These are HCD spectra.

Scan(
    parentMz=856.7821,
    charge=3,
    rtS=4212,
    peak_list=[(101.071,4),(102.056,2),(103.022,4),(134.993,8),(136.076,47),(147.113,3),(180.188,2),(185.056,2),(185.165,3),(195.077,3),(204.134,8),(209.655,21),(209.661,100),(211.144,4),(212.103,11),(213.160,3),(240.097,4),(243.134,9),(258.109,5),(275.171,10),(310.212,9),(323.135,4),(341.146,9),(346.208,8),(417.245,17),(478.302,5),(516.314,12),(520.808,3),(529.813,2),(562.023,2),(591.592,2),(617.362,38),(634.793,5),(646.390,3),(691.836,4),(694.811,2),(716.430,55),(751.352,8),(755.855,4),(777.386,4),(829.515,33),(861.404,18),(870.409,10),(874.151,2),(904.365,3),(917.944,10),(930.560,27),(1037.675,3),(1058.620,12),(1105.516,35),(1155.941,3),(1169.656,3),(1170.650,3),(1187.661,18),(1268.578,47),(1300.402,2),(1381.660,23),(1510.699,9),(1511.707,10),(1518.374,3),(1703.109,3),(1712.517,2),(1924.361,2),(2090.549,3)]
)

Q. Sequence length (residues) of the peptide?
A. The peptide has 26 residues.

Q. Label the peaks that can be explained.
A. immonium Q (101.071) | immonium E (102.056) | immonium Y (136.076) | y1 (147.113) | int. LV-CO (185.165) | y2 (204.134) | b2 (211.144) | int. LV (213.160) | int. EQ-H2O (240.097) | int. IE (243.134) | int. EQ (258.109) | y3 (275.171) | b3 (310.212) | y4 (346.208) | y5 (417.245) | b5 (478.302) | y6 (516.314) | y11-H2O++ (520.808) | y11++ (529.813) | y7 (617.362) | b7 (646.390) | y8 (716.430) | y9 (829.515) | y10 (930.560) | y11 (1058.620) | b12 (1105.516) | y12-H2O (1169.656) | y12-H2O M+1 (1170.650) | y12 (1187.661) | b13 (1268.578) | b14 (1381.660) | b15 (1510.699) | b15 M+1 (1511.707)

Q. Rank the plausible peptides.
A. IPVPAPAGGDDDYIEQTLVTVAAAGK (confident)

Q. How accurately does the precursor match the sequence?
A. Expected m/z 856.7779; deviation +4.9 ppm.